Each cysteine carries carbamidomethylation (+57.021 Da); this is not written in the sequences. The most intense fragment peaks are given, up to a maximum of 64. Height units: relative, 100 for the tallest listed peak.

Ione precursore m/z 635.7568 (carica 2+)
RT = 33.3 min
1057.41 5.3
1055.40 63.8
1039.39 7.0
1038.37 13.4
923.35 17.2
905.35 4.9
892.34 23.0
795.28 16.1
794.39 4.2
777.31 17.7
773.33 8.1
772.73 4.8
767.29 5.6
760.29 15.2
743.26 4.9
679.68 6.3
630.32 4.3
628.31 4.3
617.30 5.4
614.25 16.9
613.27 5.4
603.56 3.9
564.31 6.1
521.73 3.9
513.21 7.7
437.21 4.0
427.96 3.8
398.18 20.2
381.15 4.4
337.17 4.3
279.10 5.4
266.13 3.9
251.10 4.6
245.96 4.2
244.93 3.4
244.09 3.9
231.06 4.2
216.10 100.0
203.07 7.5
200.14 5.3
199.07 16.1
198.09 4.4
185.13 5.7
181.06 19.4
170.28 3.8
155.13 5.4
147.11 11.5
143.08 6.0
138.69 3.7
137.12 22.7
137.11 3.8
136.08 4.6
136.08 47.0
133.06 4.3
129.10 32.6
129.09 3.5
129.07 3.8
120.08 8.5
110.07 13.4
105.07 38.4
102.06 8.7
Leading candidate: SQYDYTDHQN
ID confidence: confident, 99%
Modified residues: none | Molecular formula: C53H71N15O22 | Theoretical neutral mass: 1269.4898 Da | Mass error: +7.3 ppm | Intensity explained: 53% | Backbone bonds with an ion: 7 of 9 | Source protein: Transcription factor SOX-9 (SOX9, P48436) | Species: Homo sapiens | Order taken from the database: S1-Q2, H8-Q9
Peak annotations: 110.07 is immonium H, 133.06 is y1, 136.08 is immonium Y, 198.09 is b2-18, 199.07 is b2-17, 216.10 is b2, 244.09 is y2-17, 251.10 is int YD-28, 266.13 is int HQ, 279.10 is int YD, 381.15 is y3-17, 398.18 is y3, 513.21 is y4, 614.25 is y5, 760.29 is y6-17, 777.31 is y6, 892.34 is y7, 1038.37 is y8-17, 1055.40 is y8

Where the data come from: The sample under study is from Homo sapiens. Experimental condition: material: prostate tissue, FFPE radical prostatectomy; extract: whole cell protein extract, FASP digest; method: super-SILAC spike-in, SAX fractionation, Q Exactive. For these spectra the fragmentation method was HCD.